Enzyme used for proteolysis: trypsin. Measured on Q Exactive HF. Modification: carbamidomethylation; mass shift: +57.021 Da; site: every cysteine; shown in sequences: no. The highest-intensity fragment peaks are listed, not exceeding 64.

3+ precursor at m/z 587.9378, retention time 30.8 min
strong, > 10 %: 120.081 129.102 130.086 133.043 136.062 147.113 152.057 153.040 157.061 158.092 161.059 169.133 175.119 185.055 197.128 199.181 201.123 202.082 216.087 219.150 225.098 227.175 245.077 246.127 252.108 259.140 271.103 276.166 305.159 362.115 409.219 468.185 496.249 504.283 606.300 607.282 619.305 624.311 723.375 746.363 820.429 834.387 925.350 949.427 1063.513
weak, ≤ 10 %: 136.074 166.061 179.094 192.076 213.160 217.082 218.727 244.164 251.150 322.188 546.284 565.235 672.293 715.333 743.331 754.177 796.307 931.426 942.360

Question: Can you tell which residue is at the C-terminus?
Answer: R = arginine.

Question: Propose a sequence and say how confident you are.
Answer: SNCISHNEPVQSSFR
Estimated probability: 0.99

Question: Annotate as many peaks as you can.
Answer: 120.081 (immonium F), 133.043 (immonium C(cam)), 158.092 (y1-NH3), 175.119 (y1), 185.055 (b2-NH3), 202.082 (b2), 305.159 (y2-NH3), 322.188 (y2), 362.115 (b3), 409.219 (y3), 468.185 (internal SHNE), 496.249 (y4), 606.300 (y5-H2O), 607.282 (y5-NH3), 624.311 (y5), 723.375 (y6), 796.307 (b7-NH3), 820.429 (y7), 925.350 (b8-NH3), 942.360 (b8), 1063.513 (y9)

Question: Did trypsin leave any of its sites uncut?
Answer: No, none.

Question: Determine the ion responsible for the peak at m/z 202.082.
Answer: The signal at m/z 202.082 is annotated b2: the first 2 residues (SN), charge 1+.

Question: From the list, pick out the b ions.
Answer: b2, b3 and b8.

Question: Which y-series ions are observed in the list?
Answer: y1, y2, y3, y4, y5, y6, y7 and y9.